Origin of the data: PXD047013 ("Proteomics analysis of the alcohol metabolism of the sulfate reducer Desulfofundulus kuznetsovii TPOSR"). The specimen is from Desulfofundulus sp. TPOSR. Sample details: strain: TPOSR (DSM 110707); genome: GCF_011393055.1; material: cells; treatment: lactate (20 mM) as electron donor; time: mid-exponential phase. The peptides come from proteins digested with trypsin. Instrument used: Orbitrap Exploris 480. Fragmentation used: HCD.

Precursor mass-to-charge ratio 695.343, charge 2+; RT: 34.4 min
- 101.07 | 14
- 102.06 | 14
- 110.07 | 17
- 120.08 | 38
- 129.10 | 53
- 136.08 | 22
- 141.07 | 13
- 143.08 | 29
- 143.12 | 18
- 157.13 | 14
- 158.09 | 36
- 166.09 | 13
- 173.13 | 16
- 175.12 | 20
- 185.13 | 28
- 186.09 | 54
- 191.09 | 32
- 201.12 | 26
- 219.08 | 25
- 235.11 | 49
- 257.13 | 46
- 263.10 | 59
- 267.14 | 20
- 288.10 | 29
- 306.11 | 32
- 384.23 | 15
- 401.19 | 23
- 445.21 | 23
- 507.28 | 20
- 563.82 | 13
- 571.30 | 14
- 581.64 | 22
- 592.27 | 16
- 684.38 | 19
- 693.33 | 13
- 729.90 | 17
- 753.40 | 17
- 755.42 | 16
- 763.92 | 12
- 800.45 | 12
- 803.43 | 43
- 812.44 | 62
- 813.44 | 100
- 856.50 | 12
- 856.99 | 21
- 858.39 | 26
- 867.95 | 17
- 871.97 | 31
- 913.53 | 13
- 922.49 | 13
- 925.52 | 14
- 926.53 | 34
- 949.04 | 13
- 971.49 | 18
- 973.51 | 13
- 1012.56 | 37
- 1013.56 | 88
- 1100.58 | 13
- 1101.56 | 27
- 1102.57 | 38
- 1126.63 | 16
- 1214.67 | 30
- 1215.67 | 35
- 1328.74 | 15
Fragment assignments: 166.09 -> y1, 267.14 -> y2, 971.49 -> y8, 219.08 -> b2, 306.11 -> b3, 288.10 -> b3-H2O, 401.19 -> b4-H2O, 191.09 -> a2, 120.08 -> imm. F, 136.08 -> imm. Y
Possible identities: {"SMSLLADNKYTF": 0.85}
Mods: none; Calculated mass: 1388.6646 Da; Share of listed intensity explained: 15%; Cleavages seen: 5 of 11; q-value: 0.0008; Protein: Large ribosomal subunit protein uL23 (rplW, A0A1M6G810); Residues the ladder does not order: S1-M2, L5-Y10